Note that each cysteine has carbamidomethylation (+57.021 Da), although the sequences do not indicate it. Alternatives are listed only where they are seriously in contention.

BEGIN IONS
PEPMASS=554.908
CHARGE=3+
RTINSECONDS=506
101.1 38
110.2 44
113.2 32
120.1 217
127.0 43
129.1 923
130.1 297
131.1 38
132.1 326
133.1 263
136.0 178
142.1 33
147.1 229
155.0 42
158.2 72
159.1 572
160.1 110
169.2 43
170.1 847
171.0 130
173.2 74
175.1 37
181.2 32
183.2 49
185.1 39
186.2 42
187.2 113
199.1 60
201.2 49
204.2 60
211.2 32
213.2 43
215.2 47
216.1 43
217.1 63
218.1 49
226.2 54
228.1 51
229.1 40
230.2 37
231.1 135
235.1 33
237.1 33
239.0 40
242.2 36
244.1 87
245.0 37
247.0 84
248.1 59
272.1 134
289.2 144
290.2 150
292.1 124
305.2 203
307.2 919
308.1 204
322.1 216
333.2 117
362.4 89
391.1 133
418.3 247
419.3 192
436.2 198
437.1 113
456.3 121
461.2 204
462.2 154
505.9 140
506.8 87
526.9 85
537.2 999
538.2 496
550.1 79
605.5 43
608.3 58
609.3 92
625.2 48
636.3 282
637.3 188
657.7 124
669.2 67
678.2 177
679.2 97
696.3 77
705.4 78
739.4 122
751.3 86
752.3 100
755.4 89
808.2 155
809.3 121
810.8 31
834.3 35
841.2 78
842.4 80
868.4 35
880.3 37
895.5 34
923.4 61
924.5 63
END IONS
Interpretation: WYKFDDGDVTECK
P(correct): 99%
Modifications: only the fixed ones | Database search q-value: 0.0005 | Neutral mass: 1661.702 Da | Stretches of unproven order: W1-F4
Ions assigned: [(120.1, "imm F"), (129.1, "y_1-H2O"), (136.0, "imm Y"), (147.1, "y_1"), (159.1, "imm W"), (289.2, "y_2-H2O"), (307.2, "y_2"), (322.1, "a_2"), (436.2, "y_3"), (461.2, "b_3-NH3"), (537.2, "y_4"), (608.3, "b_4-NH3"), (625.2, "b_4"), (636.3, "y_5"), (751.3, "y_6"), (808.2, "y_7"), (923.4, "y_8")]

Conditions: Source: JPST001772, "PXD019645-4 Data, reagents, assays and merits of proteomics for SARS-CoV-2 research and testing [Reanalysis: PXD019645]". The digestion used trypsin. The instrument in this experiment was Orbitrap Fusion Lumos. Fragment m/z values are accurate only to about 0.5.